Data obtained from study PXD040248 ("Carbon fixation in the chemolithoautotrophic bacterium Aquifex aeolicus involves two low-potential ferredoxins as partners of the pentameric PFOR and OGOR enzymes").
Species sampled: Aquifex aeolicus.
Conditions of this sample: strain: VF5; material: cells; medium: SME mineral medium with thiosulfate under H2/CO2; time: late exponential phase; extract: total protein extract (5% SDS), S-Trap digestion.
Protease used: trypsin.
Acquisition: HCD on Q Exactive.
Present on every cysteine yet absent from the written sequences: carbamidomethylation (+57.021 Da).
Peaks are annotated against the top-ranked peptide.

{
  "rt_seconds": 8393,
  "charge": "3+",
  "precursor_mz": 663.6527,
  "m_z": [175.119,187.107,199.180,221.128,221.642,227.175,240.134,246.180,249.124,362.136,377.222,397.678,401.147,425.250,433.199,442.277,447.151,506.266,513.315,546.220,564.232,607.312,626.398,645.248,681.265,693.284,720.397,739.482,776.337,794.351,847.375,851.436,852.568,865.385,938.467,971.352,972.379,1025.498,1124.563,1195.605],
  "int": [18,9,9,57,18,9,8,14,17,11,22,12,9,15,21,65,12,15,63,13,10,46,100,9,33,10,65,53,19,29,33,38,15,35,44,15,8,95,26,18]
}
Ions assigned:
y2 246.18
y3 377.22
y4 506.27
y5 607.31
y6 720.40
y7 851.44
y8 938.47
y9 1025.50
y10 1124.56
y11 1195.61
b2 249.12
b7 681.27
b8 794.35
b9 865.39
b8-H2O 776.34
b9-H2O 847.38
a2 221.13
int(VS) 187.11
int(TEM) 362.14
Assignment: TFGCGSAIAVSSMLTEMVK
Estimated confidence: 99%
Elemental formula: C84H141N21O28S3
Error: -2.7 ppm
Share of listed intensity explained: 56%
Source protein: Iron-sulfur cluster assembly scaffold protein IscU (iscU, O67045)
Location: 60-78
Organism: Aquifex aeolicus
Stretches of unproven order: T1-F2, G3-A7, V18-K19